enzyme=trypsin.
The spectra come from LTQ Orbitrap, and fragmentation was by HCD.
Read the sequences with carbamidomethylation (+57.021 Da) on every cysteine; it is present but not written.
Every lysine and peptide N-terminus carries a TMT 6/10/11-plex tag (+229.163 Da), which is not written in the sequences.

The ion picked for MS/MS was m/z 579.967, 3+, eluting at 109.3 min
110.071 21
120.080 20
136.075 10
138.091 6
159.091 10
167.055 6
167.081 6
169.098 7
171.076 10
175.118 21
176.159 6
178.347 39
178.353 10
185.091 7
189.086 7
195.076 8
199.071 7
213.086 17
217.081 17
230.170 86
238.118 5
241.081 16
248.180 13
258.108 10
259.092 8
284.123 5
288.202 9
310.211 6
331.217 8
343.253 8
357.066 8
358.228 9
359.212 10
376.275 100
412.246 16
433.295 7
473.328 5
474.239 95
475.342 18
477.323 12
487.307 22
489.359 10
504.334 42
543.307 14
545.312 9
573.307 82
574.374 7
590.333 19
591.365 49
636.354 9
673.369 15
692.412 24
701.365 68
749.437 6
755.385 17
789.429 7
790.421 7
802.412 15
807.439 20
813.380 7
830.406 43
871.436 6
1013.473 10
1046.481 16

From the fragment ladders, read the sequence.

Precursor neutral mass is 1736.879 Da (m/z 579.967, charge state 3+).

Starting from water plus a proton (19.018), the y series reads from the C-terminus:
y1 376.275: +357.257 = K(+229.16)
y2 504.334: +128.059 = Q
y3 591.365: +87.031 = S
y4 692.412: +101.047 = T
y5 807.439: +115.027 = D
From the final y ion to the full peptide (MH+): 930.45 = a gap, not read here

Start at 1.007 (a proton) and follow the b series from the N-terminus:
b1 359.212: +358.205 = E with the terminal +229.16
b2 474.239: +115.027 = D
b3 573.307: +99.068 = V
b4 701.365: +128.058 = Q
b5 830.406: +129.041 = E
b7 1046.481: +216.075 = a gap that may be D + T, or E + S (this step gives no order)

b 830.406 plus y 807.439 differs from the neutral mass plus two protons by 101.05 = T

The match is the peptide EDVQETDTSQK. Its calculated mass is 1736.883 Da.

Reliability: very high, 99%
Peak annotations:
171.076,int(TS-H2O)
189.086,int(TS)
199.071,int(TD-H2O)
217.081,int(TD)
230.170,intact tag
258.108,int(QE)
331.217,a_1
359.212,b_1
376.275,y_1
474.239,b_2
487.307,y_2-NH3
504.334,y_2
545.312,a_3
573.307,b_3
591.365,y_3
673.369,a_4
692.412,y_4
701.365,b_4
789.429,y_5-H2O
802.412,a_5
807.439,y_5
813.380,b_5-NH3
830.406,b_5
1046.481,b_7